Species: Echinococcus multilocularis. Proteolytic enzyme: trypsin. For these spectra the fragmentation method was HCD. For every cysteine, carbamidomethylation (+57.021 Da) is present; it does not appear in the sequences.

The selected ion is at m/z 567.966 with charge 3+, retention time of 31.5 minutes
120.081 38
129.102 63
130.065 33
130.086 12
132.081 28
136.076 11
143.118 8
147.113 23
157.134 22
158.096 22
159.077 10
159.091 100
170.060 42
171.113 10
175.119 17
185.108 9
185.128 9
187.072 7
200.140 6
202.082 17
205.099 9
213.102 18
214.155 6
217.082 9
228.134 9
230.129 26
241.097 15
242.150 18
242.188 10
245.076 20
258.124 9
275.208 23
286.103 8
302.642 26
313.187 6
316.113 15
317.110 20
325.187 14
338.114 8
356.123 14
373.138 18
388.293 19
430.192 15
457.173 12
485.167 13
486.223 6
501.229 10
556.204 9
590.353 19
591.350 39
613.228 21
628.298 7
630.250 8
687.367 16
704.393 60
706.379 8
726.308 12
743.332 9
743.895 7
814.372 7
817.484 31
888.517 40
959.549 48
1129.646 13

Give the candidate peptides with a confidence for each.
WADEAGLAAINSDIKK, 0.99

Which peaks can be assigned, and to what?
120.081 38 unknown
129.102 63 y1-H2O
130.065 33 unknown
130.086 12 y1-NH3
132.081 28 unknown
136.076 11 unknown
143.118 8 unknown
147.113 23 y1
157.134 22 unknown
158.096 22 unknown
159.077 10 unknown
159.091 100 immonium W
170.060 42 unknown
171.113 10 unknown
175.119 17 unknown
185.108 9 unknown
185.128 9 unknown
187.072 7 unknown
200.140 6 unknown
202.082 17 unknown
205.099 9 unknown
213.102 18 unknown
214.155 6 unknown
217.082 9 unknown
228.134 9 unknown
230.129 26 a2
241.097 15 unknown
242.150 18 internal-AGL
242.188 10 unknown
245.076 20 unknown
258.124 9 b2
275.208 23 y2
286.103 8 unknown
302.642 26 unknown
313.187 6 internal-AGLA
316.113 15 internal-ADE
317.110 20 internal-NSD
325.187 14 unknown
338.114 8 unknown
356.123 14 unknown
373.138 18 internal-DEAG
388.293 19 y3
430.192 15 internal-INSD
457.173 12 unknown
485.167 13 unknown
486.223 6 unknown
501.229 10 unknown
556.204 9 unknown
590.353 19 y5
591.350 39 unknown
613.228 21 unknown
628.298 7 unknown
630.250 8 b6
687.367 16 y6-NH3
704.393 60 y6
706.379 8 unknown
726.308 12 unknown
743.332 9 b7
743.895 7 unknown
814.372 7 b8
817.484 31 y7
888.517 40 y8
959.549 48 y9
1129.646 13 y11

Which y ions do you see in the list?
y1, y2, y3, y5, y6, y7, y8, y9 and y11.